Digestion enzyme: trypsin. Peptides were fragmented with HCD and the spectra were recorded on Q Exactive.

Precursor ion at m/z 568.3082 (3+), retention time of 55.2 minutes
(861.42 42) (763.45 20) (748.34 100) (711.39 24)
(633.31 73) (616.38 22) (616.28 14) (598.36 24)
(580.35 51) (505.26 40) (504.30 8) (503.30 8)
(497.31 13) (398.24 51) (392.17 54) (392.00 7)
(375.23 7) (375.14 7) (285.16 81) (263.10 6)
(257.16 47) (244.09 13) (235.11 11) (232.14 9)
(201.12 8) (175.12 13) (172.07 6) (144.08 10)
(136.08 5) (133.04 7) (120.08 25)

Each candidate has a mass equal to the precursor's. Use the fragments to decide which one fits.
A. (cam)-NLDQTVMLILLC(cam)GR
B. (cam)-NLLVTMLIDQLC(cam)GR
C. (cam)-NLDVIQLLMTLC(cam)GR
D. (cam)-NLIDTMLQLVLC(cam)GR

(cam)-NLLVTMLIDQLC(cam)GR, choice B.

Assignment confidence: very likely
Identified fragments: 175.12 y1 | 232.14 y2 | 392.17 y3 | 505.26 y4 | 633.31 y5 | 748.34 y6 | 861.42 y7 | 172.07 b1 | 285.16 b2 | 398.24 b3 | 497.31 b4 | 598.36 b5 | 375.14 y3-NH3 | 616.28 y5-NH3 | 580.35 b5-H2O | 711.39 b6-H2O | 144.08 a1 | 257.16 a2 | 201.12 VT internal | 244.09 DQ internal | 133.04 imm C(cam)